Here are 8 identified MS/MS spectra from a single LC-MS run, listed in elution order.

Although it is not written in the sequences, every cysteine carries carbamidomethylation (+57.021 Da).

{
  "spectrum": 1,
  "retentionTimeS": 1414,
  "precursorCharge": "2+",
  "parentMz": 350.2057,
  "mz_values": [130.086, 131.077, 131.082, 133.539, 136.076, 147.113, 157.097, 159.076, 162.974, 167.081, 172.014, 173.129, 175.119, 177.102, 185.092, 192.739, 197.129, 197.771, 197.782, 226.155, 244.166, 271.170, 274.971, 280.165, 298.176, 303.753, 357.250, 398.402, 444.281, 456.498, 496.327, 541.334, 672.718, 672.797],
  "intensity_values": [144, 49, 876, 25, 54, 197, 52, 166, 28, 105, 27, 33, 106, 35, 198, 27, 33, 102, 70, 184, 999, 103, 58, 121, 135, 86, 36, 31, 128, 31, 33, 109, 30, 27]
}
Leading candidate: SAPSIPK (very strong)
PTMs: none | Monoisotopic mass: 698.3963 Da
Ion assignments: 147.113 y1+; 244.166 y2+; 357.250 y3+; 444.281 y4+; 541.334 y5+; 271.170 y5++; 159.076 b2+; 130.086 y1-NH3+; 226.155 y2-H2O+; 298.176 y6-NH3++; 131.082 a2+; 157.097 int(PS-CO); 167.081 int(PS-H2O); 185.092 int(PS)

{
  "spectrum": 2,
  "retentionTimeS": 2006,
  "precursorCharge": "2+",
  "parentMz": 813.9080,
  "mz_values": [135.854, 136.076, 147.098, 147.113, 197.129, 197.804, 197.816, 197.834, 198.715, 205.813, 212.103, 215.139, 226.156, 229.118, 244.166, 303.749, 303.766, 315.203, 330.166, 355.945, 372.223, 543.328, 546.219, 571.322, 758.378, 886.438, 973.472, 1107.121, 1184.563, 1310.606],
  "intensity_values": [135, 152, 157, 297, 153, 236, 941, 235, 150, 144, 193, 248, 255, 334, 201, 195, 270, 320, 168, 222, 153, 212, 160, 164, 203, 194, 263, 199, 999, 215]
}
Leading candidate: LDITPNSGATGNNAGPK (very strong)
PTMs: none | Monoisotopic mass: 1625.8009 Da
Ion assignments: 147.113 y1+; 244.166 y2+; 372.223 y4+; 758.378 y8+; 886.438 y10+; 973.472 y11+; 1184.563 y13+; 229.118 b2+; 226.156 y2-H2O+; 330.166 int(DIT)

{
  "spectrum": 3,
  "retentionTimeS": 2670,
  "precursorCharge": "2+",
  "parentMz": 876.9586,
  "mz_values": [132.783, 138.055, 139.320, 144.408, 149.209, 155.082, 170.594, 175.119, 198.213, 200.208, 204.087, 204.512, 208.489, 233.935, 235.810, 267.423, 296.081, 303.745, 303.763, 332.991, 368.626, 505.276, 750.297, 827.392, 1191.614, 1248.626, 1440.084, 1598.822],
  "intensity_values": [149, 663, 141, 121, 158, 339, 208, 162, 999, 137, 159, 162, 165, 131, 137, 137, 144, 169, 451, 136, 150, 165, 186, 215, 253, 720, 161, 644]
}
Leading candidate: GPPGPVGPPGLAGPPGESGR (strong)
PTMs: none | Monoisotopic mass: 1751.8955 Da
Ion assignments: 175.119 y1+; 827.392 y9+; 1191.614 y13+; 1248.626 y14+; 1598.822 y18+; 155.082 b2+; 505.276 b6+

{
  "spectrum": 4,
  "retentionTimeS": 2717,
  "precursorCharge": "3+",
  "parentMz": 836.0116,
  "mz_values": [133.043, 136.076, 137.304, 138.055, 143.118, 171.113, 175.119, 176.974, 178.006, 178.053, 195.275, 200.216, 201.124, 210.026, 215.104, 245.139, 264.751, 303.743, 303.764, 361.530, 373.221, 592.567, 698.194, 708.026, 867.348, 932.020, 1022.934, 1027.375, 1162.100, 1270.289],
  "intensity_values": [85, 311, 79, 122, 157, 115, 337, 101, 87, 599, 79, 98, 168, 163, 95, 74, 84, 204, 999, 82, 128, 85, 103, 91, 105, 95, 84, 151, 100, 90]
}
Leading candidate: AVYSIDTEDVEEQCSCCSPTR (strong)
PTMs: only the fixed ones | Monoisotopic mass: 2505.0094 Da
Ion assignments: 175.119 y1+; 373.221 y3+; 867.348 y7+; 1027.375 y8+; 171.113 b2+; 143.118 a2+; 133.043 immonium C(cam); 136.076 immonium Y

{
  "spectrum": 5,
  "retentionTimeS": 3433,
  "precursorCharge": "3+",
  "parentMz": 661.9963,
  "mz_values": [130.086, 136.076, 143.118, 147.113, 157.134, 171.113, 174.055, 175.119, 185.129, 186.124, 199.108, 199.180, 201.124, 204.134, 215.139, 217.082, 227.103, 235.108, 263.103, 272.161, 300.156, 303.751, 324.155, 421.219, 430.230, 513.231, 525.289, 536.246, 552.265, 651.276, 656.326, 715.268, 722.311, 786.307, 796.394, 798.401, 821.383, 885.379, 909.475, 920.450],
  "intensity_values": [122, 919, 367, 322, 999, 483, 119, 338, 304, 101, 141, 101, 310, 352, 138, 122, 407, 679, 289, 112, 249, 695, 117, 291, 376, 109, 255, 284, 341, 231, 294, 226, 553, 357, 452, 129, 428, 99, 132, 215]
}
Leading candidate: AISESGVALTAVVADDYM(ox)R (strong)
PTMs: oxidation on M18 | Monoisotopic mass: 1982.9619 Da
Ion assignments: 175.119 y1+; 715.268 y5+; 786.307 y6+; 885.379 y7+; 185.129 b2+; 272.161 b3+; 421.219 y3-CH4SO+; 536.246 y4-CH4SO+; 651.276 y5-CH4SO+; 722.311 y6-CH4SO+; 821.383 y7-CH4SO+; 920.450 y8-CH4SO+; 157.134 a2+; 656.326 prec-NH3+++; 136.076 immonium Y

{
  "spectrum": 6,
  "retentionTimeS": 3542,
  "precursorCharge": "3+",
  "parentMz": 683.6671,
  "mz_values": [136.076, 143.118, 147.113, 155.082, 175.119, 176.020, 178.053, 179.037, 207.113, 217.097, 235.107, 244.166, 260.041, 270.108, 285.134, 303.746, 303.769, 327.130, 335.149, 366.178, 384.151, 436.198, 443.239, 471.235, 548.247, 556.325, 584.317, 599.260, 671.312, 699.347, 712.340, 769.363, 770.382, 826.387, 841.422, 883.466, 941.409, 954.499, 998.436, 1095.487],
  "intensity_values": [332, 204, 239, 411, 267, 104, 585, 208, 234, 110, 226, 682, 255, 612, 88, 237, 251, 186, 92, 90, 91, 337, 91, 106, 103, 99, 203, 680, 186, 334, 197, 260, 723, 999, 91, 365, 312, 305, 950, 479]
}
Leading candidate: VSFHLDALAPGDGGLYTCR (very strong)
PTMs: only the fixed ones | Monoisotopic mass: 2047.9786 Da
Ion assignments: 175.119 y1+; 335.149 y2+; 436.198 y3+; 599.260 y4+; 712.340 y5+; 769.363 y6+; 826.387 y7+; 941.409 y8+; 998.436 y9+; 1095.487 y10+; 548.247 y10++; 471.235 b4+; 584.317 b5+; 699.347 b6+; 770.382 b7+; 883.466 b8+; 954.499 b9+; 443.239 a4+; 556.325 a5+; 155.082 int(PG); 207.113 int(SF-CO); 217.097 int(SF-H2O); 235.107 int(SF); 270.108 int(PGD); 285.134 int(FH); 327.130 int(PGDG); 366.178 int(HLD); 384.151 int(PGDGG); 136.076 immonium Y

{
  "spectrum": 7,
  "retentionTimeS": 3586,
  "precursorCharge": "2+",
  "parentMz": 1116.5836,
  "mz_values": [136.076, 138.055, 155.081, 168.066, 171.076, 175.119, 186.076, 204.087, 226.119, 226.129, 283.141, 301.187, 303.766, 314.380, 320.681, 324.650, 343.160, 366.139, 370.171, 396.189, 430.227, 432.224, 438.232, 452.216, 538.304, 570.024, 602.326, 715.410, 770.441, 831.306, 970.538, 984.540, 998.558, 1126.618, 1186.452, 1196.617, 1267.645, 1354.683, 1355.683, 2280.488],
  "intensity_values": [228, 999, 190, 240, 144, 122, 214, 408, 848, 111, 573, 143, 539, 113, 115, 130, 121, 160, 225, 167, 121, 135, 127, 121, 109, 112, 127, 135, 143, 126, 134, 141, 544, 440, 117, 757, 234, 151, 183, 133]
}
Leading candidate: GPQISGPQISAPDVDLNLEGPK (strong)
PTMs: none | Monoisotopic mass: 2231.1434 Da
Ion assignments: 301.187 y3+; 430.227 y4+; 770.441 y7+; 984.540 y9+; 1196.617 y11+; 1267.645 y12+; 1354.683 y13+; 155.081 b2+; 283.141 b3+; 343.160 int(DLN); 370.171 int(SGPQ); 1355.683 y13+ isotope

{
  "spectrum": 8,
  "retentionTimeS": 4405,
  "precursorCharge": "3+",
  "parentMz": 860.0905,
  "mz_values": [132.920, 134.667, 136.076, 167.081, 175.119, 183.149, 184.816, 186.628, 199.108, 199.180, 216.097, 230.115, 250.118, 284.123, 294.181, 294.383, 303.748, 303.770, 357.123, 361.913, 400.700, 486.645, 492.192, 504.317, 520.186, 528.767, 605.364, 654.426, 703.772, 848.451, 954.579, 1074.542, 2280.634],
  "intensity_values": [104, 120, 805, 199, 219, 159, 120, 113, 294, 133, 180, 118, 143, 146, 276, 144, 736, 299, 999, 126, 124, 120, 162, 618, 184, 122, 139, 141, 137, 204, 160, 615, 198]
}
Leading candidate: (pyro)-QMNYSTNTQIQVLPEGGETPIFK (strong)
PTMs: cyclisation to pyroglutamate on the N-terminus | Monoisotopic mass: 2577.2421 Da
Ion assignments: 294.181 y2+; 504.317 y4+; 605.364 y5+; 848.451 y8+; 1074.542 y10+; 357.123 b3+; 520.186 b4+; 528.767 y10-H2O++; 492.192 a4+; 199.108 int(TP); 216.097 int(TN); 230.115 int(TQ); 284.123 int(PEG); 136.076 immonium Y

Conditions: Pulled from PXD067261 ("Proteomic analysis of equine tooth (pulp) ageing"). The sample is from Equus caballus. Label-free proteomics of horse cheek tooth dental pulp to characterise protein changes with ageing and dental disease. Teeth came from mature adult, old healthy and diseased (apical infection) horses, with old healthy teeth as age-matched controls for disease. The sample: material: dental pulp of cheek tooth; extract: guanidine hydrochloride extract. Digestion was done with trypsin. Mass spectrometer used: Q Exactive HF.